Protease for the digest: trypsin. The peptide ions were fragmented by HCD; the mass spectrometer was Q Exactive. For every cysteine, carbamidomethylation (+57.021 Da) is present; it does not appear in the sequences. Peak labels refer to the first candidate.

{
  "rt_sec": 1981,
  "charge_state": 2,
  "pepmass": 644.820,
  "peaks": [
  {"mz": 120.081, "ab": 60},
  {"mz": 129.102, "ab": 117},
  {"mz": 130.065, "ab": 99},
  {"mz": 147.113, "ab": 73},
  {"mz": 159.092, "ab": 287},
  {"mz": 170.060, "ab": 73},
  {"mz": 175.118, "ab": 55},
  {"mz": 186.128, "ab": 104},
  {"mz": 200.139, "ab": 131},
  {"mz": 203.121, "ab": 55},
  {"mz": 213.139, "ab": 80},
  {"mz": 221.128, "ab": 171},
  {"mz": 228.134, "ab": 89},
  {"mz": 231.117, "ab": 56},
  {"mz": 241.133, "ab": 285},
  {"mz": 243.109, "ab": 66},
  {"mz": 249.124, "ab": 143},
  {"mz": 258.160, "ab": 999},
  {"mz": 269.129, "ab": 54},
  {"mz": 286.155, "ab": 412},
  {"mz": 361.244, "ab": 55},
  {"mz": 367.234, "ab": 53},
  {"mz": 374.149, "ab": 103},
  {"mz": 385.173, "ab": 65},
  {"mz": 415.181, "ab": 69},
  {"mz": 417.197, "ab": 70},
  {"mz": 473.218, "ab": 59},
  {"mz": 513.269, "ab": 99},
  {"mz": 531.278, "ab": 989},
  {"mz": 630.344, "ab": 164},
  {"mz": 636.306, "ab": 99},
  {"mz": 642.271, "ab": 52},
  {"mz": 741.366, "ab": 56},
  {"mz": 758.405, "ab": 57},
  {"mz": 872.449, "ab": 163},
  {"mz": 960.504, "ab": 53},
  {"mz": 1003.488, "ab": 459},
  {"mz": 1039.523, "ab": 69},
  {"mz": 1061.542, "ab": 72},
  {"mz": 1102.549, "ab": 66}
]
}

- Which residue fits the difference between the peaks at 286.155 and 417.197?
  Difference 131.042, in line with methionine (M) (residue mass 131.040).

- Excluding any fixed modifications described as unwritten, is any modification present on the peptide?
  The answer is no.

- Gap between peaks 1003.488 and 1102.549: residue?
  Delta = 99.061; match: valine (V) (residue mass 99.068).

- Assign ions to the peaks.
  129.10	y1-H2O
147.11	y1
159.09	imm(W)
200.14	int(QV-CO)
203.12	int(VM-CO)
228.13	int(QV)
231.12	int(VM)
243.11	int(NQ)
258.16	a2
286.16	b2
374.15	int(MNQ)
385.17	int(PGTE)
417.20	b3
473.22	int(VMNQ)
513.27	y5-H2O
531.28	y5
630.34	y6
636.31	precursor-NH3++
642.27	b5-NH3
758.41	y7
872.45	y8
1003.49	y9
1102.55	y10

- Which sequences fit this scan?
  WVMNQVPGTEK, 99%

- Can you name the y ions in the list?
  y1, y5, y6, y7, y8, y9 and y10.

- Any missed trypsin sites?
  Zero.

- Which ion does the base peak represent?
  m/z 258.160: a2, the first 2 residues (WV), charge 1+, minus CO.

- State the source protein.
  Glutamate synthase [NADH] (PSYICH_LOCUS5645, A0A9P0GCQ0), residues 1926 to 1936.